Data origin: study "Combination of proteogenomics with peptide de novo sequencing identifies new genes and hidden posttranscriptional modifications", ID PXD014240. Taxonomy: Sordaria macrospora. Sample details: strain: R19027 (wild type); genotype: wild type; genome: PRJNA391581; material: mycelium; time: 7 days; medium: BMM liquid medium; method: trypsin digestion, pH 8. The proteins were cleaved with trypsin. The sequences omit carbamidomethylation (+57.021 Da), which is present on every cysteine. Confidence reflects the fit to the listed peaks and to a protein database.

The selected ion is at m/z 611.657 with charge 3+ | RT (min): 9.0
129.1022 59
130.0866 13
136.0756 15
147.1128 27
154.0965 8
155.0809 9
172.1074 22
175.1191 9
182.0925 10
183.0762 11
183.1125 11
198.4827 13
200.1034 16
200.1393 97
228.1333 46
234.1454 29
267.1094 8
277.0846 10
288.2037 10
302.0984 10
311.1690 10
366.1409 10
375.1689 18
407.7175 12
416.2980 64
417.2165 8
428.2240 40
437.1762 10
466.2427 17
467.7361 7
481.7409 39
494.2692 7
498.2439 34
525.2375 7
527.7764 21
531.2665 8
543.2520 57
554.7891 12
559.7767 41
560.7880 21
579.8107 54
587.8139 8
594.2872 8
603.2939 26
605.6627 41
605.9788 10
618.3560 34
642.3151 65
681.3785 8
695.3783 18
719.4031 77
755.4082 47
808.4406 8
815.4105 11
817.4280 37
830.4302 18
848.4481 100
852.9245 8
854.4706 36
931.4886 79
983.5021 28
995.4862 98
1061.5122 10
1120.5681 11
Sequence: QAGGSALKHEVIVN(deam)GHSK (99%)
Modified residues: deamidation on N14; Calculated mass: 1831.9541 Da; Share of listed intensity explained: 40%; Bond coverage: 11 of 17; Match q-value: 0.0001; Source protein: Alpha/beta hydrolase fold-3 domain-containing protein (SMACR_03885, A0A8S8ZKD8); Position in protein: 863-880; Observed mass: 1831.949 Da; Residues the ladder does not order: Q1-A2, G3-A6, L7-K8, G15-H16
Assigned peaks: 129.1022: y1-18, 130.0866: y1-17, 147.1128: y1, 172.1074: a2, 182.0925: b2-18, 183.0762: b2-17, 200.1034: b2, 234.1454: y2, 417.2165: b9-17^2, 428.2240: y4, 481.7409: b10-17^2, 494.2692: int(KHEV), 525.2375: y5-18, 531.2665: b11-17^2, 543.2520: y5, 560.7880: y10^2, 587.8139: b12-17^2, 605.6627: prec-18^3, 605.9788: prec-17^3, 642.3151: y6, 681.3785: y12^2, 695.3783: b8-18, 755.4082: y7, 808.4406: y16-18^2, 817.4280: y16^2, 854.4706: y8, 983.5021: y9, 1120.5681: y10